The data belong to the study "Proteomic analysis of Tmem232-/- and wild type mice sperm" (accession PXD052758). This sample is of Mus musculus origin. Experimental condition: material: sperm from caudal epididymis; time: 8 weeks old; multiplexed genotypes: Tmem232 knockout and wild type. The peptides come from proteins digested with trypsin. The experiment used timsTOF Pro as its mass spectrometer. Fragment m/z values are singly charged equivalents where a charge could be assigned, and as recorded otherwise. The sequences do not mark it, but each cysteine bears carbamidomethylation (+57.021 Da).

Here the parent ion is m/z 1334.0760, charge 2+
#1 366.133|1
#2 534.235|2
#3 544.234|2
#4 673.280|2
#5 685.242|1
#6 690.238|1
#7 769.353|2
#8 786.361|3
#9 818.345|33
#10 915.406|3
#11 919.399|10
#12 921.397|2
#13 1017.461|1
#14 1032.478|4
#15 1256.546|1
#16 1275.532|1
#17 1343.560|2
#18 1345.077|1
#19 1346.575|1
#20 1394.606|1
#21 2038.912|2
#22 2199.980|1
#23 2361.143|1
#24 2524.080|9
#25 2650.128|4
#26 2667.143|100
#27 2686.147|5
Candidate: SAQGEAEIETEETEMLTPGMDNER
Certainty: strong
Competing matches: none in contention
Modifications: none; Elemental formula: C106H171N29O47S2; Monoisotopic mass: 2666.1324 Da; Error: +1.9 ppm; Intensity explained: 80%; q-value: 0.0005; Stretches of unproven order: S1-A6, T10-M15, P18-R24
Ions assigned:
y7 818.35
y8 919.40
y9 1032.48
b6 544.23
b7 673.28
b8 786.36
b9 915.41
y11-NH3 1275.53
precursor 2667.14